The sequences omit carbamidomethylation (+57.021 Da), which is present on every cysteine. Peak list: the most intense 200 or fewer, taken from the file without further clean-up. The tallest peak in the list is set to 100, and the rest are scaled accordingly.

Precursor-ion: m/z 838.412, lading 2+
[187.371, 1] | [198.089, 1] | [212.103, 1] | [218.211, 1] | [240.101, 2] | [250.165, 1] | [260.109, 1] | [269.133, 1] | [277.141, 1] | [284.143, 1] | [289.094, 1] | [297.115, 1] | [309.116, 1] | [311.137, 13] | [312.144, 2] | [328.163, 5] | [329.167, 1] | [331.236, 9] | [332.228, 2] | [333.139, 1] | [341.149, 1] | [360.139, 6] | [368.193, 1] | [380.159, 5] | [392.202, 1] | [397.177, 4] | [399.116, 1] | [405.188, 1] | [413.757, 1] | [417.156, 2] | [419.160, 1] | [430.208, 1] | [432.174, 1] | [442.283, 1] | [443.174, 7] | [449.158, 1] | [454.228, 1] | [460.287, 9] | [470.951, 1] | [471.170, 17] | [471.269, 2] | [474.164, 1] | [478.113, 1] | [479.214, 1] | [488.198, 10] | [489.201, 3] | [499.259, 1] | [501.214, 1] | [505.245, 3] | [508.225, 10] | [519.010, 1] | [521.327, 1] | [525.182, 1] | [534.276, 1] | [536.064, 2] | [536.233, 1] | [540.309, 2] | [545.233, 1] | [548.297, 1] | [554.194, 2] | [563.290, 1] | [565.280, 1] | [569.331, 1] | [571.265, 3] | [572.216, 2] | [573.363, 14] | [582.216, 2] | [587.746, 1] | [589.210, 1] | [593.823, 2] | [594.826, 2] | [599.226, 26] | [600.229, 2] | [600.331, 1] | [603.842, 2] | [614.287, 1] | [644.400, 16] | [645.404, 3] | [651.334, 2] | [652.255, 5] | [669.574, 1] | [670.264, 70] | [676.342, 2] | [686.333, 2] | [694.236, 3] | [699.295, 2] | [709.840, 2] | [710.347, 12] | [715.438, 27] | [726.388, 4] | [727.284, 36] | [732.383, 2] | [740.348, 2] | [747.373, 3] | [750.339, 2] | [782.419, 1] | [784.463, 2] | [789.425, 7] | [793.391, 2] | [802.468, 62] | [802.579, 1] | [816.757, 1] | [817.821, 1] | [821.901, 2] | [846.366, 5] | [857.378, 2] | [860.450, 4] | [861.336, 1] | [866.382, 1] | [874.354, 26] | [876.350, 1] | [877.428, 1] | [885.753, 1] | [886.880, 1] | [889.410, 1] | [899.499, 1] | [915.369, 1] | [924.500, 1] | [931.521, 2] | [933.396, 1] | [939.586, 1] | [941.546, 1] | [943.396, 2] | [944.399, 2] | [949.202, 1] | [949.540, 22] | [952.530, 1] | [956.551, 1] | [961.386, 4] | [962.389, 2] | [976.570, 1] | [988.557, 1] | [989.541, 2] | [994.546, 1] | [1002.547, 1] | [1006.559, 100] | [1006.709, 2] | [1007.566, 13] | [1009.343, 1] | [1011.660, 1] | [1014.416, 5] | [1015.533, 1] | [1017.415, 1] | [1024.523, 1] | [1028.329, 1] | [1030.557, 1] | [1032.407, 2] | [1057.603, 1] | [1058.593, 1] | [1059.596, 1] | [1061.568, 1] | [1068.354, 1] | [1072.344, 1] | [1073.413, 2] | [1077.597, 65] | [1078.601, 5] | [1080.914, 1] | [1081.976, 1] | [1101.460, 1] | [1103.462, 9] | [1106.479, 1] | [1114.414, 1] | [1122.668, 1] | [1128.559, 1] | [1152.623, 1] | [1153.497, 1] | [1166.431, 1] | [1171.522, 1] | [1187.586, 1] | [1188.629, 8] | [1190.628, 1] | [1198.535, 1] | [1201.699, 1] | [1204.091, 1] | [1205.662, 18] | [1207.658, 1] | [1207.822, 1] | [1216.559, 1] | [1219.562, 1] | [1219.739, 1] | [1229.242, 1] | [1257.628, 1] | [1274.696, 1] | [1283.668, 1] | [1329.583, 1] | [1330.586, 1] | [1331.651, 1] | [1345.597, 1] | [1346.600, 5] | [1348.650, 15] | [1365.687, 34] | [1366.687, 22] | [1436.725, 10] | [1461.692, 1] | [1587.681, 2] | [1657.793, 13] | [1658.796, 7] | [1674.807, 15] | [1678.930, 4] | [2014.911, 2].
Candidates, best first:
1. [Gln->pyro-Glu]-QQACQAGFSAALELAK (0.99)
Modifications: cyclisation to pyroglutamate on the N-terminus
Calculated mass: 1674.8036 Da
Intensity explained: 71%
Backbone bonds with an ion: 11 of 15
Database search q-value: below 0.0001
Protein match: Secreted protein (AM587_10004158, W2K8J4)
Location: 100-115
Residues whose order the peaks leave open: Q1-Q2, L12-E13, L14-K16
Annotation: 331.24 = y3, 573.36 = y5, 644.40 = y6, 715.44 = y7, 802.47 = y8, 949.54 = y9, 1006.56 = y10, 1077.60 = y11, 1205.66 = y12, 1365.69 = y13, 1436.73 = y14, 240.10 = b2, 311.14 = b3, 471.17 = b4, 599.23 = b5, 670.26 = b6, 727.28 = b7, 874.35 = b8, 961.39 = b9, 1103.46 = b11, 1345.60 = b13, 784.46 = y8-H2O, 931.52 = y9-H2O, 988.56 = y10-H2O, 989.54 = y10-NH3, 1188.63 = y12-NH3, 1348.65 = y13-NH3, 710.35 = y14-NH3(2+), 652.26 = b6-H2O, 1014.42 = b10-H2O, 1198.54 = b12-H2O, 212.10 = a2, 443.17 = a4, 699.30 = a7, 933.40 = a9, 417.16 = internal CQAG, 600.23 = b5 M+1, 645.40 = y6 M+1, 962.39 = b9 M+1, 1007.57 = y10 M+1, 1078.60 = y11 M+1, 1366.69 = y13 M+1

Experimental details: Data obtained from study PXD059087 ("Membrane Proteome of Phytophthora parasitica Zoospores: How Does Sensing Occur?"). The sample was prepared from Phytophthora nicotianae. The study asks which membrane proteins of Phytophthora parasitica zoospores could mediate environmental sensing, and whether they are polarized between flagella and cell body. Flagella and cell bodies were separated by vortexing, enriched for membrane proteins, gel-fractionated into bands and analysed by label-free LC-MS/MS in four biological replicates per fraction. Experimental condition: material: zoospore flagella membrane fraction; time: zoospore stage; medium: V8 liquid medium, then 2% water agar for 7 days, zoospores released in water; extract: membrane-enriched (Mem-PER), SDS-PAGE gel band in-gel tryptic digest. The enzyme used for digestion was trypsin. MS/MS acquired on timsTOF Pro.